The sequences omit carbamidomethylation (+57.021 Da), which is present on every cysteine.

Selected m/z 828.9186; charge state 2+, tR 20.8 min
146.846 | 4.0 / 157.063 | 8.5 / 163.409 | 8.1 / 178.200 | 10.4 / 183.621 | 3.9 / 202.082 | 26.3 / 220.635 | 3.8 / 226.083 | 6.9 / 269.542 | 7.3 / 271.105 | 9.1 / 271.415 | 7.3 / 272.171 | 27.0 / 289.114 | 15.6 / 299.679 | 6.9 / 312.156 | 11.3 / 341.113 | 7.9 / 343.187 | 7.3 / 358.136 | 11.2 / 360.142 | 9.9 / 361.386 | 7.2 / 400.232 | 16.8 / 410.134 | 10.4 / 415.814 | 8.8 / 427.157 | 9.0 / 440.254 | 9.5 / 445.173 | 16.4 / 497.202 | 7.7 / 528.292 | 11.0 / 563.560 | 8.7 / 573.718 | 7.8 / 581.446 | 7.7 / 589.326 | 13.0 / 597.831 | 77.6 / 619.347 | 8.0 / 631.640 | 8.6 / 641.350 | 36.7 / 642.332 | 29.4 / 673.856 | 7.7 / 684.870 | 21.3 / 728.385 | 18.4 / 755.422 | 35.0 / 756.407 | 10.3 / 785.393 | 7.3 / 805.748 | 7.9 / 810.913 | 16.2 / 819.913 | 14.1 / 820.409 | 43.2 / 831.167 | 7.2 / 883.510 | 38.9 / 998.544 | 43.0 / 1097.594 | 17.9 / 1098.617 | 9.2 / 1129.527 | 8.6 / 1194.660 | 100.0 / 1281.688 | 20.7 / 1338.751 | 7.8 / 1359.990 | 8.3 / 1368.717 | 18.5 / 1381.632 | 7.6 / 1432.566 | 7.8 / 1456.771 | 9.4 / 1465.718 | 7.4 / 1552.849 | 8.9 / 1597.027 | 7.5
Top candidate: SNSSSPVDKLNQQPR
ID confidence: 0.99
Other possibilities: none in contention
Mass error: -0.0 ppm; Share of listed intensity explained: 70%; Backbone bonds with an ion: 13 of 14; Observed mass: 1655.823 Da; Residues the ladder does not order: P14-R15
Fragment matches: 272.171 is y2+ +PR | 400.232 is y3+ +Q | 528.292 is y4+ +Q | 642.332 is y5+ +N | 755.422 is y6+ +L | 883.510 is y7+ +K | 998.544 is y8+ +D | 1097.594 is y9+ +V | 1194.660 is y10+ +P | 597.831 is y10++ | 1281.688 is y11+ +S | 641.350 is y11++ | 1368.717 is y12+ +S | 684.870 is y12++ | 728.385 is y13++ +S | 785.393 is y14++ +N | 202.082 is b2+ +SN | 289.114 is b3+ +S | 1129.527 is b11+ | 589.326 is y10-NH3++ | 271.105 is b3-H2O+ | 358.136 is b4-H2O+ | 445.173 is b5-H2O+ | 1465.718 is b14-NH3+ | 819.913 is precursor-H2O++ | 820.409 is precursor-NH3++ | 312.156 is int PVD

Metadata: Recorded for this sample: run type: standard. Fragmentation type: HCD. Sample: chemically synthesised peptides.